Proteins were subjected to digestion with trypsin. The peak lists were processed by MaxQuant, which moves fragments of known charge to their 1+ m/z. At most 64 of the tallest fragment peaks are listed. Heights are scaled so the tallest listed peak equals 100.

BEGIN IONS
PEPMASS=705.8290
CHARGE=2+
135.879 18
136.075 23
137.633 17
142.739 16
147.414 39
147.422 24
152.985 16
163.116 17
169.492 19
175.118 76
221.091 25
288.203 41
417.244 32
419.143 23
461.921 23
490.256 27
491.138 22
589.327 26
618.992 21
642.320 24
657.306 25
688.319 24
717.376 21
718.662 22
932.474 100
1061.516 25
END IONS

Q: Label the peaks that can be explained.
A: 175.118 -> y1, 490.256 -> y4, 589.327 -> y5, 932.474 -> y8, 1061.516 -> y9, 221.091 -> b2, 136.075 -> Y immonium

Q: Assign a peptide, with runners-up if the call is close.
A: YGEESQQVSLDR
Confidence: 0.99
Runners-up: nothing close